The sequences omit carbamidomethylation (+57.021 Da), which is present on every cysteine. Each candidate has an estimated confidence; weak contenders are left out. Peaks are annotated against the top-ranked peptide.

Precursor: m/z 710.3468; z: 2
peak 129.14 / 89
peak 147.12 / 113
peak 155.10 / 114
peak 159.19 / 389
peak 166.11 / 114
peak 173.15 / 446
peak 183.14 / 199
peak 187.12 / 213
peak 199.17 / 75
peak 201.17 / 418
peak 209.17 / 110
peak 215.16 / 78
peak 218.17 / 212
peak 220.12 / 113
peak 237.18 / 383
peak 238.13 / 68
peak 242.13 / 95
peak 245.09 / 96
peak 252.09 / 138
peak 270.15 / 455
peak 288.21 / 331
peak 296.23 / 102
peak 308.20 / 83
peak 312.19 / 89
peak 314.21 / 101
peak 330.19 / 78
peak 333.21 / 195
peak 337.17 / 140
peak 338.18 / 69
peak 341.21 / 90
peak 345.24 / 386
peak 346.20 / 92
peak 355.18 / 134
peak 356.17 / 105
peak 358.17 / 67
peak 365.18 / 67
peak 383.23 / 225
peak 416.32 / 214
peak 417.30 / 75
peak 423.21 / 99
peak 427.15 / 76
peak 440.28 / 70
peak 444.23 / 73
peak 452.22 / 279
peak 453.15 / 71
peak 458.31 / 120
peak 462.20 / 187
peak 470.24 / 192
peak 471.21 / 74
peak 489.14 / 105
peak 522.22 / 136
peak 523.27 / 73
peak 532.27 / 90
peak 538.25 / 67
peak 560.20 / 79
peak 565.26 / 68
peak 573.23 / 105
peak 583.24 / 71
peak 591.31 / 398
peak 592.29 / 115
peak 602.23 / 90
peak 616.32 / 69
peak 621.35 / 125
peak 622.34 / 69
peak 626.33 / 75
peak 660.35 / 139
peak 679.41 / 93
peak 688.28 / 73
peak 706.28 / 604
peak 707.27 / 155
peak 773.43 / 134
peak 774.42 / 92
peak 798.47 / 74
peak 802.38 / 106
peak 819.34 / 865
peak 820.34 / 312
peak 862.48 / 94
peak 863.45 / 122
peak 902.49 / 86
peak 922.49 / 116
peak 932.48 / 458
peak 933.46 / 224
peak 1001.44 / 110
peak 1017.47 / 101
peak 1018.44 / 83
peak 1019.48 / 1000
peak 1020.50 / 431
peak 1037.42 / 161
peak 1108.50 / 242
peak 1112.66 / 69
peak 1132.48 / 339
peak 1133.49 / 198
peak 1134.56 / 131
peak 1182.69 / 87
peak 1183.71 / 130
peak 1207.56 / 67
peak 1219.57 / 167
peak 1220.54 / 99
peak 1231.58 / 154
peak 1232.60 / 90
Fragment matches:
m/z 1019.48: y9
m/z 819.34: y7
m/z 706.28: y6
m/z 932.48: y8
m/z 270.15: b3-18
m/z 173.15: a2
m/z 1020.50: y9 M+1
m/z 201.17: b2
m/z 591.31: y5
m/z 1132.48: y10
m/z 288.21: b3
m/z 820.34: y7 M+1
m/z 383.23: b4-18
m/z 933.46: y8 M+1
m/z 218.17: y2
m/z 183.14: b2-18
m/z 1133.49: y10 M+1
m/z 333.21: y3
m/z 470.24: b5-18
m/z 462.20: y4
m/z 1219.57: y11
m/z 707.27: y6 M+1
m/z 592.29: y5 M+1
m/z 147.12: y1
m/z 802.38: y7-17
m/z 573.23: y5-18
m/z 1220.54: y11 M+1
m/z 129.14: y1-18
m/z 444.23: y4-18
m/z 688.28: y6-18
m/z 583.24: b6-18
Leading candidate: EASLSLLDEEDAK
Reliability: 99%
Modified residues: none
Calculated mass: 1418.6777 Da
Precursor mass error: +1.0 ppm
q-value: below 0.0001
From protein: Phycobilisome protein (Tery_4799, Q10VH4)
Residues: 106-118
Observed mass: 1418.679 Da
Order taken from the database: E1-A2

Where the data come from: The sample was taken from Trichodesmium erythraeum IMS101. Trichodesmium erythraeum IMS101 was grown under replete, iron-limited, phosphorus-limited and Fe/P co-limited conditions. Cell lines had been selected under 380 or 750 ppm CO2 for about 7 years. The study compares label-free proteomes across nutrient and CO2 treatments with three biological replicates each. Sample conditions: strain: IMS101. Digestion protease: trypsin. The instrument in this experiment was Orbitrap Fusion. MS2 resolution: low (0.5 m/z tolerance).